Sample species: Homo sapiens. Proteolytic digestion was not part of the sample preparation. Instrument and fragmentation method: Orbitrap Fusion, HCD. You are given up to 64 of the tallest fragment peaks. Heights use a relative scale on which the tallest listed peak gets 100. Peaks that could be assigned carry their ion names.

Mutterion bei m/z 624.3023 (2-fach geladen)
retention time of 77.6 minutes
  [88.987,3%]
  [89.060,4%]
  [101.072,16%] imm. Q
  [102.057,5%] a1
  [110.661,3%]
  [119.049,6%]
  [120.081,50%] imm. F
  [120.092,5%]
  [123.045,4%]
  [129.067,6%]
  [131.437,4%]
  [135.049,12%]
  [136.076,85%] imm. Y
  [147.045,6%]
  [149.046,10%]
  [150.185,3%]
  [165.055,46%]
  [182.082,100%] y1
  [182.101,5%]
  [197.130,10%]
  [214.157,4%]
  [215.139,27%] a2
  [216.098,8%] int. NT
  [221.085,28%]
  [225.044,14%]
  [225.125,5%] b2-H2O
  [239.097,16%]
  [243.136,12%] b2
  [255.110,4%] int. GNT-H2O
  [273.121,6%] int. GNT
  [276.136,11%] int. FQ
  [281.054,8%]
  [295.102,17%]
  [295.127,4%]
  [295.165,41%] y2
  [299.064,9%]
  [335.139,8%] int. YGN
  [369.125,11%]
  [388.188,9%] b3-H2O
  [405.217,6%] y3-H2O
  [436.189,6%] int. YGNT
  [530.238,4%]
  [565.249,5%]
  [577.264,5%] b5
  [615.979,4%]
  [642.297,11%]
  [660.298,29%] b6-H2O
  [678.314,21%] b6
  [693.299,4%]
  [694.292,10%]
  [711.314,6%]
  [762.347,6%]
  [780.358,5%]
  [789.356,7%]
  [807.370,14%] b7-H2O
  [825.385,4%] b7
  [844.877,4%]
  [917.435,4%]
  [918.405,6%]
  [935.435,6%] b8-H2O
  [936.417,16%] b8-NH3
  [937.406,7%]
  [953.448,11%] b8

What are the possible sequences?
ELYGNTFQLY (99%)

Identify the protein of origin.
Pumilio homolog 3 (PUM3, Q15397), residues 274 to 283.